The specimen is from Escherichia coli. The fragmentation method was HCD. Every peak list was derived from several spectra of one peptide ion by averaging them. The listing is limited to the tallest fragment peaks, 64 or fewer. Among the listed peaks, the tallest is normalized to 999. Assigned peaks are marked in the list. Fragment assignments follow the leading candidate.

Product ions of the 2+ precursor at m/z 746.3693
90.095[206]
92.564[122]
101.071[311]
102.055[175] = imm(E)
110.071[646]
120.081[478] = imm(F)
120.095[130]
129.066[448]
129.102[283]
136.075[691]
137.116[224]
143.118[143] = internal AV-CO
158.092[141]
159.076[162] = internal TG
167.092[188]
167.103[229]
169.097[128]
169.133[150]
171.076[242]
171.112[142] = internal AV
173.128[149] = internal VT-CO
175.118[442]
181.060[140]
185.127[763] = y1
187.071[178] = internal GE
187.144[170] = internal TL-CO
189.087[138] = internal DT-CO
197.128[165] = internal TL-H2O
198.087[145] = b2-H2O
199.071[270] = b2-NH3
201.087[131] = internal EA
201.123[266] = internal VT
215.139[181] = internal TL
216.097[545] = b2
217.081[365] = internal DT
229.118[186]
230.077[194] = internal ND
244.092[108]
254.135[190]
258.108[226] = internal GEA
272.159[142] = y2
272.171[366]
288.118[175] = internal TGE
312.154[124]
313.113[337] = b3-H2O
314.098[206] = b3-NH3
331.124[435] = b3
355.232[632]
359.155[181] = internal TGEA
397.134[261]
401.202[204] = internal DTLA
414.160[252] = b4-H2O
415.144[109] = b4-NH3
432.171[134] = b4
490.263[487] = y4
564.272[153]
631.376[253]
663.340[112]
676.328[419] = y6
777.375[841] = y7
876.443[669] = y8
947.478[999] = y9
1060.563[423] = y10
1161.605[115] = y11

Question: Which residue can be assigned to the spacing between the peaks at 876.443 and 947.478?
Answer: Difference 71.035, in line with alanine (A) (residue mass 71.037).

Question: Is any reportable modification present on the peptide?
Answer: Yes - a heavy SILAC label on R14.

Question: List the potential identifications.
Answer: TNDTLAVTGEAFSR(+10) (confidence 0.99)